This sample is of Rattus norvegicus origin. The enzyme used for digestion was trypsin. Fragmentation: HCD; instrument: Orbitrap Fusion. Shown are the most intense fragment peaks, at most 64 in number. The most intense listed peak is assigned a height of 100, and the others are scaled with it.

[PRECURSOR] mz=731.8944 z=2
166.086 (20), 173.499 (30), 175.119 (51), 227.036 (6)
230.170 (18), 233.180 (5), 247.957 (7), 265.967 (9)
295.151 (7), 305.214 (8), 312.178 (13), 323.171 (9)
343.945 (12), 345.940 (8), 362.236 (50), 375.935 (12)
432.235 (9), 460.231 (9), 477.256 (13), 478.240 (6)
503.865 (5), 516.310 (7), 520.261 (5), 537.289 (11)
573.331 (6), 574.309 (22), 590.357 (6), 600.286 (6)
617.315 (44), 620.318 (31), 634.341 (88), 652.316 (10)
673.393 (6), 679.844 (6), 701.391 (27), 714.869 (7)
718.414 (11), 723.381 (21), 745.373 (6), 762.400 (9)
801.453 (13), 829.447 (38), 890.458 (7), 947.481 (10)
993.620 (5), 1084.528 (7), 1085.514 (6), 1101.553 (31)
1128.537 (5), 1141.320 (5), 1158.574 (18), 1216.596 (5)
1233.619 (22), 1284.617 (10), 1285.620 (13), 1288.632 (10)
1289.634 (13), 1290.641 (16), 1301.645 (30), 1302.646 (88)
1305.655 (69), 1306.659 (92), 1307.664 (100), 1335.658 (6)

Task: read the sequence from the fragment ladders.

Charge 2+ and m/z 731.8944 put the neutral mass of the precursor at 1461.774 Da.

y-ion series, C-terminus onward, starting at 19.018 (water plus a proton):
y1 175.119: +156.101 = R
y2 312.178: +137.059 = H
y4 537.289: +225.111 = possibly P + Q
y5 634.341: +97.052 = P
y6 762.400: +128.059 = Q
y7 890.458: +128.058 = Q
y8 947.481: +57.023 = G
y10 1101.553: +154.072 = possibly G + P
Gap between the last y ion and the whole peptide (MH+): 361.23 = G with the terminal +304.21

b series from the N-terminal end, starting value H+ (1.007):
b1 362.236: +361.229 = G with the terminal +304.21
b3 516.310: +154.074 = possibly G + P
b4 573.331: +57.021 = G
b5 701.391: +128.060 = Q
b6 829.447: +128.056 = Q

That gives [TMTpro]-G[154.074 Da]GQQP[225.111 Da]HR; these steps do not settle the rest.

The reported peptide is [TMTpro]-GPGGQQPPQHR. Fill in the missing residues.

154.074 Da is PG, whose residues add up to 154.074.
225.111 Da is PQ, whose residues add up to 225.111.
Whole peptide: calculated 1461.776 Da, measured 1461.774.

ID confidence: 99%
Marked peaks: 175.119 is y1+ +R | 312.178 is y2+ +H | 537.289 is y4+ +PQ | 634.341 is y5+ +P | 762.400 is y6+ +Q | 890.458 is y7+ +Q | 947.481 is y8+ +G | 1101.553 is y10+ +PG | 362.236 is b1+ +[TMTpro]-G | 516.310 is b3+ +PG | 573.331 is b4+ +G | 701.391 is b5+ +Q | 829.447 is b6+ +Q | 295.151 is y2-NH3+ | 520.261 is y4-NH3+ | 617.315 is y5-NH3+ | 745.373 is y6-NH3+ | 1084.528 is y10-NH3+ | 673.393 is a5+ | 801.453 is a6+ | 723.381 is parent-NH3++ | 323.171 is int QPP | 460.231 is int PPQH | 305.214 is cleaved tag